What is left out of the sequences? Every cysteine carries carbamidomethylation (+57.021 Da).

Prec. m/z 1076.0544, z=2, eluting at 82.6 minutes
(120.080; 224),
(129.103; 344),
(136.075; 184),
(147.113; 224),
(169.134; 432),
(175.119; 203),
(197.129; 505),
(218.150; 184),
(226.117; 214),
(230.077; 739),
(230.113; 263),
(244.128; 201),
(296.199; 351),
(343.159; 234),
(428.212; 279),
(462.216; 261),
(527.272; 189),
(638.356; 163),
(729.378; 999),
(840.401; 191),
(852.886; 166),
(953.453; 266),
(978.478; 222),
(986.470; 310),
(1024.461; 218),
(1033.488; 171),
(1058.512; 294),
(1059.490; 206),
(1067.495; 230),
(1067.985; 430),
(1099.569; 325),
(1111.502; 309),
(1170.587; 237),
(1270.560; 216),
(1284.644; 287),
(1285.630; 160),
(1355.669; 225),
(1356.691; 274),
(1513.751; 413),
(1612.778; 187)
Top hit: DNLPVVSAANALEQPAVEDAK (prob. 99%)
Modifications: none
Molecular formula: C92H151N25O34
Theoretical neutral mass: 2150.0855 Da
Mass error: +4.1 ppm
Intensity explained: 62%
Source protein: Adenyl-nucleotide exchange factor sse1 (SSE1, A0ABP0DL74)
Measured neutral mass: 2150.094 Da
Stretches of unproven order: D1-N2, P4-V6, S7-A8, E13-Q14, P15-V17, E18-D19
Fragment annotation:
- y7, 729.378
- b2, 230.077
- internal PV, 197.129
- internal PV-CO, 169.134
- y15, 1513.751
- internal PVV, 296.199
- y1-H2O, 129.103
- y10, 1099.569
- y9, 986.470
- y12, 1284.644
- internal NALE, 428.212
- internal SAA, 230.113
- y4, 462.216
- y11, 1170.587
- b3, 343.159
- y13, 1355.669
- y1, 147.113
- internal QP, 226.117
- y8-NH3, 840.401
- y2, 218.150
- b6, 638.356

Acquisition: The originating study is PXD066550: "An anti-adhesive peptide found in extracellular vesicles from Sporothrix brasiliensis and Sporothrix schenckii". This one is from Sporothrix sp. Digestion: trypsin. Acquisition: HCD on Orbitrap Exploris 480.